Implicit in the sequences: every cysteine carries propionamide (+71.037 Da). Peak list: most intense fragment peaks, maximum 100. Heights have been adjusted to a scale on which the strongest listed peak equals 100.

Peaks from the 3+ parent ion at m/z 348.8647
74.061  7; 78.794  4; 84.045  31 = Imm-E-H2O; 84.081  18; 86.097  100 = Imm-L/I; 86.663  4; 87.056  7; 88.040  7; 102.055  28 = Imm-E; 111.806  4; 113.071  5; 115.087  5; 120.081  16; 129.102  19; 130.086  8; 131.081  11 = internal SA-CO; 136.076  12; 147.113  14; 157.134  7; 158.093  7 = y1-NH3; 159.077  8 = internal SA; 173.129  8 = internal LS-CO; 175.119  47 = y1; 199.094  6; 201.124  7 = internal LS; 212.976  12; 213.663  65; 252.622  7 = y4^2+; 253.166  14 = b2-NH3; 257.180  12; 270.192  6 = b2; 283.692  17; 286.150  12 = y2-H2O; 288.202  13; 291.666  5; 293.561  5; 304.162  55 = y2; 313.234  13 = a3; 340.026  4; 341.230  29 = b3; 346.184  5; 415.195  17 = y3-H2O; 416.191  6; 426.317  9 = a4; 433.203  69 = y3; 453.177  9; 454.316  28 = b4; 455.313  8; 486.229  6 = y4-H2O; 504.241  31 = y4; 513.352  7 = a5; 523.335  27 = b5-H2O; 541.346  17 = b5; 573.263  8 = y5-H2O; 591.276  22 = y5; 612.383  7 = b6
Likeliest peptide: LRALSAEER (99%)
Modifications: none
Calculated mass: 1043.5724 Da
Precursor error: -0.1 ppm
Intensity explained: 68%
Bonds covered: 7 of 8
Species: Bos taurus

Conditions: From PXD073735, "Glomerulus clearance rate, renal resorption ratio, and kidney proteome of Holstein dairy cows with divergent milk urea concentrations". The sample analysed here came from Bos taurus. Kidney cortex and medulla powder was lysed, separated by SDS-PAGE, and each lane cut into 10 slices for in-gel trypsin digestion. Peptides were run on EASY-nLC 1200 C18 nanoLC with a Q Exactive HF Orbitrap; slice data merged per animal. Conditions of this sample: strain: German Holstein; material: kidney cortex and medulla; medium: total mixed ration, 15% crude protein. The digest was prepared with trypsin. What were the spectra measured on? Q Exactive HF.